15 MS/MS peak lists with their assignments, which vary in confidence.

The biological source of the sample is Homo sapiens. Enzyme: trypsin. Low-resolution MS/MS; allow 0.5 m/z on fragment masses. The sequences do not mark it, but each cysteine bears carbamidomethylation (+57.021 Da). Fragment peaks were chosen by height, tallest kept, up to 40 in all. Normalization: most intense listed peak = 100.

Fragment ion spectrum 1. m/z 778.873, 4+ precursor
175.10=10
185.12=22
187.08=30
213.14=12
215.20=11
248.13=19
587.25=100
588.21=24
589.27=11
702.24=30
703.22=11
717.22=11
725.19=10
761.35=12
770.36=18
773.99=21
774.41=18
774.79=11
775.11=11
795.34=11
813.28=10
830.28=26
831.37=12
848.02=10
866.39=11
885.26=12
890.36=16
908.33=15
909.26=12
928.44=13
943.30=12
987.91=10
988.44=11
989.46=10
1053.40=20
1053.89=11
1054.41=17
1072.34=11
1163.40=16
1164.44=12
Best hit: IVTMDSNFVPVNDKYSMVELQDPNSNR
Certainty: 90%
Species: Homo sapiens
Assignments: y5 587.25 | y6 702.24 | y7 830.28 | y5 isotope 588.21 | a2 185.12 | y18 2+ 1053.40 | p-H2O 4+ 774.41 | b8-H2O or y23 3+ 890.36 | b8 908.33 | y7 isotope 831.37 | y8 943.30 | b7 761.35 | b2 213.14 | y6 isotope 703.22 | y9 1072.34 | y7-NH3 813.28 | y1 175.10

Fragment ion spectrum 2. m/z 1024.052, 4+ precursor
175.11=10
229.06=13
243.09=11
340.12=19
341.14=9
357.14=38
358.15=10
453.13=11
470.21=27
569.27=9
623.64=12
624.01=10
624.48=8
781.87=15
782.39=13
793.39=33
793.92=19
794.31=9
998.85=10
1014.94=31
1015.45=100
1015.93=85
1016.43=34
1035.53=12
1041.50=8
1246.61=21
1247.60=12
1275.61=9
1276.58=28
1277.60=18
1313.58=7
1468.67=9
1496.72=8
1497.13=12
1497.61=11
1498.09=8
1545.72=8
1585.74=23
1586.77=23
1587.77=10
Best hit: NNQLVAGYLQGPNVNLEEKIDVVPIEPHALFLGIHGGK
Certainty: 90%
Species: Homo sapiens
Assignments: b3 357.14 | y15 2+ 793.39 | b4 470.21 | y15 isotope 1586.77 | y15 1585.74 | y12 1246.61 | b3-NH3 340.12 | b2 229.06 | y12 isotope 1247.60 | y28 2+ 1497.13 | b4-NH3 453.13 | y3-H2O 243.09 | y12 2+ 624.01 | b3 isotope 358.15 | b14 1468.67 | b5 569.27 | b19 2+ 1041.50 | y24 2+ 1313.58

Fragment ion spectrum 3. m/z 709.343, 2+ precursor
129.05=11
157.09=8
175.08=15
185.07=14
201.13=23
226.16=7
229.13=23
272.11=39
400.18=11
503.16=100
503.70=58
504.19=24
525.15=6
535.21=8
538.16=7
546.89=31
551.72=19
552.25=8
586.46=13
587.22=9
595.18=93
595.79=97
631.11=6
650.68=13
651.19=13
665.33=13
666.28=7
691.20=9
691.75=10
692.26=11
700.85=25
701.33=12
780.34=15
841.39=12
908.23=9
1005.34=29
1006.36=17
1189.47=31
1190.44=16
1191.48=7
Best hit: VEPSPQDQHQPR
Certainty: 99%
Species: Homo sapiens
Assignments: y8 2+ 503.16 | y10 2+ 595.18 | y2 272.11 | y9 2+ 546.89 | y10 1189.47 | y8 1005.34 | b2 229.13 | a2 201.13 | y8 isotope 1006.36 | y10 isotope 1190.44 | y1 175.08 | y6 780.34 | y5 665.33 | y10-H2O 2+ 586.46 | p-NH3 2+ 701.33 | y3 400.18 | y1-H2O 157.09 | y5 isotope 666.28

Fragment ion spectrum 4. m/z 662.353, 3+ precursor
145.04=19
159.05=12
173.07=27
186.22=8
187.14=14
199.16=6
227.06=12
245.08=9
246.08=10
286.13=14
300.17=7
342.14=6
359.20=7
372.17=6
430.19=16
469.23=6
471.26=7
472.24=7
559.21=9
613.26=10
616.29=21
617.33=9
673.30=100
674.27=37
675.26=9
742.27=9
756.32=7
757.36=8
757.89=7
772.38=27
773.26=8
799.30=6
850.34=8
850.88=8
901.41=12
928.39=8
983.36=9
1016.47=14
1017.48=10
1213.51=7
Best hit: EGGDIAFIPSPQRLESIR
Certainty: 80%
Assignments: b7-NH3 673.30 | b7-NH3 isotope 674.27 | y2 2+ 145.04 | b2 187.14 | a2 159.05 | y7 901.41 | y13 2+ 757.36 | y17 2+ 928.39 | b5 472.24 | y6-NH3 756.32 | b4 359.20

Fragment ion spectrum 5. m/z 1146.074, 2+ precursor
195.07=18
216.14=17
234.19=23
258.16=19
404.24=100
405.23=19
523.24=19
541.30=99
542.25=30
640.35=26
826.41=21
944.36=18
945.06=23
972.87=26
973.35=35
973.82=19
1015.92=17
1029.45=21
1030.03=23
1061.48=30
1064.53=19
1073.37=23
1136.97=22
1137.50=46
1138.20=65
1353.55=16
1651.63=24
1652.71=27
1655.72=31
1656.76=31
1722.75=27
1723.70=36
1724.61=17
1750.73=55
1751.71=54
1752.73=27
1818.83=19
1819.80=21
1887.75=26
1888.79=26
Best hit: GISSQYSNTEERLWVHGLSK
Certainty: 99%
Species: Homo sapiens
Assignments: y4 404.24 | y5 541.30 | b15 1750.73 | b15 isotope 1751.71 | y14 1655.72 | y14 isotope 1656.76 | y5 isotope 542.25 | y18 2+ 1061.48 | a15 1722.75 | b14 isotope 1652.71 | b16 isotope 1888.79 | y6 640.35 | b16 1887.75 | b17 2+ 972.87 | b14 1651.63 | y2 234.19 | p-H2O 2+ 1136.97 | y7 826.41 | b18 2+ 1029.45 | y15 isotope 1819.80 | y4 isotope 405.23 | y5-H2O 523.24 | y15 1818.83 | b3 258.16 | b16 2+ 944.36 | y2-H2O 216.14 | y11 1353.55

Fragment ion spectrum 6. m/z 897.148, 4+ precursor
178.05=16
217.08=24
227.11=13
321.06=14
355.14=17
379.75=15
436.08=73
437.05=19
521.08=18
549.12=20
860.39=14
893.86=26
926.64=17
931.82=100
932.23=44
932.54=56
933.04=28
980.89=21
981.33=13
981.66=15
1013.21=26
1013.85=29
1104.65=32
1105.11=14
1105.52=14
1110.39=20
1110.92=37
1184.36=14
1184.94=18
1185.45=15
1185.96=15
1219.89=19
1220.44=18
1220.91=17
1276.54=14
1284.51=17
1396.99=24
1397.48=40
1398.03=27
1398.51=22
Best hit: CCDLPFPEQACCAEEEKLTFINDLCGPRR
Certainty: 90%
Species: Homo sapiens
Assignments: y23 3+ 931.82 | b3 436.08 | y23 2+ 1397.48 | y18 2+ 1104.65 | y25 3+ 1013.21 | b4 549.12 | b18-H2O 2+ 1110.39 | b3 isotope 437.05 | y20 2+ 1219.89 | y19 2+ 1184.94 | y21 2+ 1284.51 | y6 2+ 379.75 | b2 321.06 | y14 2+ 860.39

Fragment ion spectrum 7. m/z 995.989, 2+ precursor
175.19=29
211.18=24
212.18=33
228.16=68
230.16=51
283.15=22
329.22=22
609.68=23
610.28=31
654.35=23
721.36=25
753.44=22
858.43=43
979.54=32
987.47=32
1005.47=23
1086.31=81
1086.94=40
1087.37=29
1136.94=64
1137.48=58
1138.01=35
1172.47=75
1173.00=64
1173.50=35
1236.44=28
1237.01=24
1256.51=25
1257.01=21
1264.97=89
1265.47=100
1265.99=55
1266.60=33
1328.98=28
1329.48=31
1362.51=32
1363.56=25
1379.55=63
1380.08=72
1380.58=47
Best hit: GATASQLEEVFHSEKETK
Certainty: 90%
Species: Homo sapiens
Assignments: b3 230.16 | y7 858.43 | b3-H2O 212.18 | y11 1362.51 | y11 isotope 1363.56 | y6 721.36 | y8 1005.47 | b4-H2O 283.15

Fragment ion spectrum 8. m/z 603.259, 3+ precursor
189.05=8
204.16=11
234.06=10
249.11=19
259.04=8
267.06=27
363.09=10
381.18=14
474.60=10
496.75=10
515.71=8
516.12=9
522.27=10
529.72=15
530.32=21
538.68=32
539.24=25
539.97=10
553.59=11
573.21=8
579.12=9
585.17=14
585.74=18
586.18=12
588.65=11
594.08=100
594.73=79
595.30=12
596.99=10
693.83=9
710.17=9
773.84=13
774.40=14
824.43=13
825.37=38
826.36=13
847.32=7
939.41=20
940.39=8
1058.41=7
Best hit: CTCNGATHQVTCRDK
Certainty: 90%
Species: Homo sapiens
Assignments: b13 2+ or y13 2+ 773.84 | y14 2+ 824.43 | a2 234.06 | y8 2+ 522.27 | y12 2+ 693.83 | b9 2+ 515.71 | y9 2+ 573.21

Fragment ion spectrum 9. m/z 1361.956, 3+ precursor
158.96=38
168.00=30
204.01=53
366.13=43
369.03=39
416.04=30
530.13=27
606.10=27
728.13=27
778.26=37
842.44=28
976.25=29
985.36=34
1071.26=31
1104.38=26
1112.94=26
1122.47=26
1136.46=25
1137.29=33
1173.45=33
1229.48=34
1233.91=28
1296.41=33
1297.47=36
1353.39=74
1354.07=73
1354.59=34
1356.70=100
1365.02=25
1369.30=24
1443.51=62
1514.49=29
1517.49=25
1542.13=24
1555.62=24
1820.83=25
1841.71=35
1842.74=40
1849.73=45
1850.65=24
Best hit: RPDLPSGFDGWQVVDATPQETSSGIFCCGPCSVESIK
Certainty: 90%
Species: Homo sapiens
Assignments: y12 1443.51 | b17 isotope 1842.74 | b3 369.03 | imm W 158.96 | b14 2+ 778.26 | b17 1841.71 | b9 985.36 | y11 1296.41 | y9 976.25 | a8 842.44 | b13 2+ 728.13 | y20 2+ 1122.47 | y20-H2O 2+ 1112.94 | y25 2+ 1365.02 | y10 1136.46

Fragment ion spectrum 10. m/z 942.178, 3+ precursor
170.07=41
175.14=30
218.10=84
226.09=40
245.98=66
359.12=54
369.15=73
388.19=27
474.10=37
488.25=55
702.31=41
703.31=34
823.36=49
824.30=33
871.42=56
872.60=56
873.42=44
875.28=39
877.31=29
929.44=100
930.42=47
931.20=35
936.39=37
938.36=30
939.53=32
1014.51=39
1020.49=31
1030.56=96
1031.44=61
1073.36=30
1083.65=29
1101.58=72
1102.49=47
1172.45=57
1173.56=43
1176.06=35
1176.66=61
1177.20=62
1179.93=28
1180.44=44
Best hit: NMLDPITGQKLLEAQAATGGIVDLLSR
Certainty: 90%
Species: Homo sapiens
Assignments: y9 929.44 | y10 1030.56 | a2 218.10 | y11 1101.58 | b2 245.98 | y23 2+ 1176.66 | y10 isotope 1031.44 | y4 488.25 | b3 359.12 | y9 isotope 930.42 | y11 isotope 1102.49 | y6 702.31 | b4 474.10 | p-H2O 3+ 936.39 | y20 2+ 1020.49 | y1 175.14 | y11-H2O 1083.65

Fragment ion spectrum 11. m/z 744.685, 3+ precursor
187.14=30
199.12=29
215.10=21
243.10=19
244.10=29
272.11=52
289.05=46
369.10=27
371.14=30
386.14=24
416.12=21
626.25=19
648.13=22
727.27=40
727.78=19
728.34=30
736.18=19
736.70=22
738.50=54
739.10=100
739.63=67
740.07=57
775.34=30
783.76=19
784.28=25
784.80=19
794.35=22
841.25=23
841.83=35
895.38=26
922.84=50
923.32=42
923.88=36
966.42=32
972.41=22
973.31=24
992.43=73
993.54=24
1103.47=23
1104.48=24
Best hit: QCVYDLCAQKGDKAFLCR
Certainty: 90%
Species: Homo sapiens
Assignments: p-H2O 3+ 739.10 | b8-H2O 992.43 | b2-NH3 272.11 | y15 2+ 922.84 | b2 289.05 | y12 2+ 727.27 | y14 2+ 841.83 | y8 966.42 | b3-NH3 371.14 | b8-H2O isotope 993.54 | y6 794.35 | y16 2+ 972.41 | b13 2+ or y13 2+ 783.76

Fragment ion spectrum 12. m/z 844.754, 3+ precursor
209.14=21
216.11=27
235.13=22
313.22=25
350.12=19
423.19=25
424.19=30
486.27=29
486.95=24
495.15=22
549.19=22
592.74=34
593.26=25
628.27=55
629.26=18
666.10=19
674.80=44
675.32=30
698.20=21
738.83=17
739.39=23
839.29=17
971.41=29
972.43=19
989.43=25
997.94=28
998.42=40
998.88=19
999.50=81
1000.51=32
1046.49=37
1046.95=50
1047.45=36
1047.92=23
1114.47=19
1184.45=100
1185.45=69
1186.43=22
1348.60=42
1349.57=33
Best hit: QPSQPPPQEIFVPTTKEPCHSK
Certainty: 90%
Species: Homo sapiens
Assignments: y10 1184.45 | y10 isotope 1185.45 | y5 628.27 | y18 2+ 1046.95 | b12 2+ 674.80 | b12 1348.60 | y17 2+ 998.42 | y10 2+ 592.74 | b12 isotope 1349.57 | b4-NH3 424.19 | b9-H2O 971.41 | y2-H2O 216.11 | b9 989.43 | b3 313.22 | b4-H2O 423.19 | y6-H2O 739.39 | y18 3+ 698.20 | b2-NH3 209.14 | b12-H2O 2+ or y17 3+ 666.10 | y5 isotope 629.26

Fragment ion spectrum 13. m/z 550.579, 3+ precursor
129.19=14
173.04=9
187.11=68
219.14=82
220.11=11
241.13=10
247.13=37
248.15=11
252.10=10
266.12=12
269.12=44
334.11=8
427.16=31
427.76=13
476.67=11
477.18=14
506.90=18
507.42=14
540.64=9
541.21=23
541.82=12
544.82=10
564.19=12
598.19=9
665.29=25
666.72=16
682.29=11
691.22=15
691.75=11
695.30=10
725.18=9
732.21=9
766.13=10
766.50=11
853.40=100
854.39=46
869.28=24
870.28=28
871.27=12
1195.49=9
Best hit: MSRHEGVSCDACLK
Certainty: 90%
Species: Homo sapiens
Assignments: y7 853.40 | b2 219.14 | y7 isotope 854.39 | y7 2+ 427.16 | y13 3+ 506.90 | y8 2+ 477.18 | y1-H2O 129.19 | y6 766.50 | p-H2O 3+ 544.82

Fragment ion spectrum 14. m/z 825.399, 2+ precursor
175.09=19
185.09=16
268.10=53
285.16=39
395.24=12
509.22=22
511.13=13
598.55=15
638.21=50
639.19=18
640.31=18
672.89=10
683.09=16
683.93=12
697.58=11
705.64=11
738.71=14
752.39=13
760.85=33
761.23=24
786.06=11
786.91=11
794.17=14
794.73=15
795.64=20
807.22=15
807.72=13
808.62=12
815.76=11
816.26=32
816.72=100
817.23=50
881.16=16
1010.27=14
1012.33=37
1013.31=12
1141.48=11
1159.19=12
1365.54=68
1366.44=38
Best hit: KRPEEEKDENYGR
Certainty: 99%
Species: Homo sapiens
Assignments: p-H2O 2+ 816.72 | y11 1365.54 | b2-NH3 268.10 | p-NH3 2+ 817.23 | y5 638.21 | b2 285.16 | y11 isotope 1366.44 | b8 1012.33 | y12 2+ 761.23 | y4 509.22 | y1 175.09 | y5 isotope 639.19 | b5 640.31 | y8 1010.27 | b4 511.13 | b6-NH3 or y12-H2O 2+ 752.39 | b8 isotope 1013.31 | y3 395.24 | b9 1141.48

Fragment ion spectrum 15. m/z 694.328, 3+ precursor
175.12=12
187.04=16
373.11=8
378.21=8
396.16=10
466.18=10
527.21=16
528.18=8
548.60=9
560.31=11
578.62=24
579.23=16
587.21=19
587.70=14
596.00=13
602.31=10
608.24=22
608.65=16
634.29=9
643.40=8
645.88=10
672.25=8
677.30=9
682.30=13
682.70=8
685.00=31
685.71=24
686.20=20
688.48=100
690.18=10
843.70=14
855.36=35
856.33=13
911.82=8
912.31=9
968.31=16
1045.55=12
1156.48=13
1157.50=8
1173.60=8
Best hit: EEHSSKVQTSLCPAHQDK
Certainty: 90%
Species: Homo sapiens
Assignments: p-H2O 3+ 688.48 | y7 855.36 | b12-H2O 2+ 685.00 | y10 2+ 578.62 | y16 3+ 608.65 | y8 or b17 2+ 968.31 | y4 527.21 | y15 2+ 843.70 | y7 isotope 856.33 | y10 1156.48 | b3 396.16 | y6-H2O 677.30 | y16 2+ 912.31 | b3-H2O 378.21 | y10 isotope 1157.50 | y3-NH3 373.11